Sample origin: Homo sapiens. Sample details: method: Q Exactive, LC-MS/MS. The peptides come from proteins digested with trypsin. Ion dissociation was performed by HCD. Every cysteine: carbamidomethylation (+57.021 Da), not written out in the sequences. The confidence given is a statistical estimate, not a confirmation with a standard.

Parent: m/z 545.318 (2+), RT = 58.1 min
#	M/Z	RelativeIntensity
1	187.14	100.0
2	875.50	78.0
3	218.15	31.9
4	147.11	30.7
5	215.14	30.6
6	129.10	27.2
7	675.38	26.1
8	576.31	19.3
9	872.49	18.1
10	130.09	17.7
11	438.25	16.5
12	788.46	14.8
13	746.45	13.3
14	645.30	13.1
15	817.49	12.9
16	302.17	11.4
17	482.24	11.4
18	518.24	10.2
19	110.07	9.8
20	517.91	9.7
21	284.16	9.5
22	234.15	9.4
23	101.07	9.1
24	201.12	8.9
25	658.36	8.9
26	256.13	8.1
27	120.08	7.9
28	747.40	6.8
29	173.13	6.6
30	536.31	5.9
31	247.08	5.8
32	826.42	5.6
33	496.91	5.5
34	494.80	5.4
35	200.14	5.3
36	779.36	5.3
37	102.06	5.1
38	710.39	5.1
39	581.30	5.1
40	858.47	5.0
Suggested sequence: TLSLVSRDAK
ID confidence: 0.99
Calculated monoisotopic mass: 1088.6190 Da; Bonds covered: 7 of 9; Source protein: Cleavage and polyadenylation specificity factor subunit 1 (CPSF1, Q10570); Protein positions: 1242-1251; Protein's organism: Homo sapiens; Precursor neutral mass: 1088.621 Da; Order not shown by the fragments: S6-D8
Fragment annotation: 129.10 y1-H2O | 130.09 y1-NH3 | 147.11 y1 | 187.14 a2 | 200.14 y2-H2O | 201.12 y2-NH3 | 215.14 b2 | 218.15 y2 | 284.16 b3-H2O | 302.17 b3 | 438.25 y8(2+) | 494.80 y9(2+) | 536.31 precursor-H2O(2+) | 576.31 y5 | 658.36 y6-NH3 | 675.38 y6 | 788.46 y7 | 858.47 y8-NH3 | 872.49 b8 | 875.50 y8